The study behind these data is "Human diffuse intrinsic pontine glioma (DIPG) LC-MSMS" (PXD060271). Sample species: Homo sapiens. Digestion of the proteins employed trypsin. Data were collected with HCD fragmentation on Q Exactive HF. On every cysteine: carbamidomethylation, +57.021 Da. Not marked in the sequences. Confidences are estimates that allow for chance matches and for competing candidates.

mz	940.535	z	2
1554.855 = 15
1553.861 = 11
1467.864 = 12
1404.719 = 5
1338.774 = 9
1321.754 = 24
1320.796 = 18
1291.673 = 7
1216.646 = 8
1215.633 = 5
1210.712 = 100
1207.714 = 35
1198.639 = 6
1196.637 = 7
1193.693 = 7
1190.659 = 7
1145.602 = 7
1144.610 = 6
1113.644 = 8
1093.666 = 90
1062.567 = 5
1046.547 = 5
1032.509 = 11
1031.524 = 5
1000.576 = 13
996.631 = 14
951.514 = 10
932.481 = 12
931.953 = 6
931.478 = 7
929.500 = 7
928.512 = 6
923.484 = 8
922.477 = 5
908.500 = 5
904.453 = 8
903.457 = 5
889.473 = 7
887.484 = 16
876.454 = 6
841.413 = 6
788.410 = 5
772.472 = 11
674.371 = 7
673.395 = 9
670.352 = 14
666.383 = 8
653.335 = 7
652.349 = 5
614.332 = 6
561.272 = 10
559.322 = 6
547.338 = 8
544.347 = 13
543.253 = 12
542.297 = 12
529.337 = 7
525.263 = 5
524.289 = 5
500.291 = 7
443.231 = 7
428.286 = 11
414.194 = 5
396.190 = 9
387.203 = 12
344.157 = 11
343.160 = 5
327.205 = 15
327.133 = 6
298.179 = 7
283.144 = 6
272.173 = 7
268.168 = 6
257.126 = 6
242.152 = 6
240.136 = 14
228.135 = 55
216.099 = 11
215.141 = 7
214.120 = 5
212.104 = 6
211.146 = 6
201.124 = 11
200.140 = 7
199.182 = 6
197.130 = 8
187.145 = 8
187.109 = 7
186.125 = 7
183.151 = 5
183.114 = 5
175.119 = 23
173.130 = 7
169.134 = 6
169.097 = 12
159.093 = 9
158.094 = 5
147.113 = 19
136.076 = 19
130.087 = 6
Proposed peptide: LNVSQQPLLDVEGNLIK
Confidence in the match: 0.99
Chemical formula: C83H142N22O27
Calculated mass: 1879.0415 Da
Bonds covered: 10 of 16
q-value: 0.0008
Protein: Mismatch repair endonuclease PMS2 (PMS2, P54278)
Peak identities: y1-NH3 at 130.087 | y1 at 147.113 | a2 at 200.140 | b2 at 228.135 | b3 at 327.205 | int. SQQ at 344.157 | b5-H2O at 524.289 | b5-NH3 at 525.263 | b5 at 542.297 | y5 at 544.347 | b6-H2O at 652.349 | b6-NH3 at 653.335 | b6 at 670.352 | y6 at 673.395 | y8 at 887.484 | y9 at 1000.576 | y10 at 1113.644 | b11-NH3 at 1190.659 | y11-NH3 at 1193.693 | y11 at 1210.712 | y12-NH3 at 1321.754 | y12 at 1338.774 | y14 at 1553.861 | y14 isotope at 1554.855